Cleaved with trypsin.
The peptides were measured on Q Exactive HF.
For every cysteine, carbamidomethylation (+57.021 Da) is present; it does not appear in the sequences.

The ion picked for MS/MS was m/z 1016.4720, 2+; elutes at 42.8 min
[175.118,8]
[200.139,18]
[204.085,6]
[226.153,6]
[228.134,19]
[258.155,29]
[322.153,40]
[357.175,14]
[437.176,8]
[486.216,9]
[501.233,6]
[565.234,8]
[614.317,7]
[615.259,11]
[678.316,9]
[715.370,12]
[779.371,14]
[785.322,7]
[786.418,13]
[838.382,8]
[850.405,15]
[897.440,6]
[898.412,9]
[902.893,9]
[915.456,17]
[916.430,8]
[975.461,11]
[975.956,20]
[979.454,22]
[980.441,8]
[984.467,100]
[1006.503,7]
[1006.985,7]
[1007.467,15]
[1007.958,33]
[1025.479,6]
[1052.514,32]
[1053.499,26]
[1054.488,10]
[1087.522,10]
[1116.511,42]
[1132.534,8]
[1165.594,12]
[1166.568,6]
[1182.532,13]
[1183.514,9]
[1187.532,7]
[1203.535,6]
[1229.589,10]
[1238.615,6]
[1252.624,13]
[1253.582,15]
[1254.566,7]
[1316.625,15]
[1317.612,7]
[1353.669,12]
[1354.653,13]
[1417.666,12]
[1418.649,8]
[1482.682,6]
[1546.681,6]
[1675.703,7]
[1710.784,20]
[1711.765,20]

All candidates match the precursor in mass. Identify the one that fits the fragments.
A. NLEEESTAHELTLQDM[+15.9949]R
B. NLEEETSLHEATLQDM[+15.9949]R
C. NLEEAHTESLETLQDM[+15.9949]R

NLEEETSLHEATLQDM[+15.9949]R, choice B. Matched b and y ions by option: 16 for A, 23 for B and 13 for C.

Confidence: 99%
Peak annotations: 175.118 y(1); 322.153 y(2); 437.176 y(3); 565.234 y(4); 678.316 y(5); 779.371 y(6); 850.405 y(7); 979.454 y(8); 1116.511 y(9); 1229.589 y(10); 1316.625 y(11); 1417.666 y(12); 838.382 y(14)^2; 902.893 y(15)^2; 228.134 b(2); 357.175 b(3); 486.216 b(4); 615.259 b(5); 916.430 b(8); 1053.499 b(9); 1182.532 b(10); 1253.582 b(11); 1710.784 b(15); 258.155 y(2)-CH4SO; 715.370 y(6)-CH4SO; 915.456 y(8)-CH4SO; 1052.514 y(9)-CH4SO; 1165.594 y(10)-CH4SO; 1252.624 y(11)-CH4SO; 1353.669 y(12)-CH4SO; 785.322 b(7)-H2O; 898.412 b(8)-H2O; 200.139 a(2); 984.467 parent-CH4SO^2; 1007.467 parent-H2O^2; 1007.958 parent-NH3^2